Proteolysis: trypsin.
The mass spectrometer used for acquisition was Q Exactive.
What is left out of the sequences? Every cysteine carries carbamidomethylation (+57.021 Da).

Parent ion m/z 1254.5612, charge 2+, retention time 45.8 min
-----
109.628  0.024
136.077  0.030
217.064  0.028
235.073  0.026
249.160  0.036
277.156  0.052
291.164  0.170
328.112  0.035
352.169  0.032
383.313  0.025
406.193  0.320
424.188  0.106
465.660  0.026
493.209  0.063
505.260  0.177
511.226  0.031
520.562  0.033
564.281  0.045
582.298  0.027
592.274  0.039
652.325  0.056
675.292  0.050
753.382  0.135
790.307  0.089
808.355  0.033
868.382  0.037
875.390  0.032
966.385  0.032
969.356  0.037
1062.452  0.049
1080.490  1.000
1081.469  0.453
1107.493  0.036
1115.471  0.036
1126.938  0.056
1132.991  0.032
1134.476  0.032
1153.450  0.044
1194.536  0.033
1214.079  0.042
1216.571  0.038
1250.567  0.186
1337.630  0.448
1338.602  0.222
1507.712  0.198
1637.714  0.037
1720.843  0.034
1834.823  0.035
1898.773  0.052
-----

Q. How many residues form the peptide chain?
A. The peptide is 23 residues long.

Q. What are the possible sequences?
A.
* LYM(+15.99)SVDM(+15.99)EGISGLPDDTFVDSGK (confidence 0.99)

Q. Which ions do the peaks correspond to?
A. y10 at 1080.490 | y13 at 1337.630 | y4 at 406.193 | y15 at 1507.712 | y12 at 1250.567 | y5 at 505.260 | y3 at 291.164 | y7 at 753.382 | b3 at 424.188 | b4-H2O at 493.209 | y6 at 652.325 | b2 at 277.156 | internal PDDTFV at 675.292 | b5-H2O at 592.274 | a2 at 249.160 | y21-H2O++ at 1107.493 | y18-CH4SO at 1834.823 | internal PDD at 328.112 | b11-CH4SO at 1194.536 | b7-CH4SO at 808.355 | b4 at 511.226 | immonium Y at 136.077 | internal M(+15.99)S-H2O at 217.064 | internal M(+15.99)S at 235.073

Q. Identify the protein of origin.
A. D-aminopeptidase (dppA, P26902), residues 3 to 25.

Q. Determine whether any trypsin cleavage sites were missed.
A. None were missed.

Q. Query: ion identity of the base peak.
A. It is y10 at m/z 1080.490: the last 10 residues (PDDTFVDSGK), charge 1+.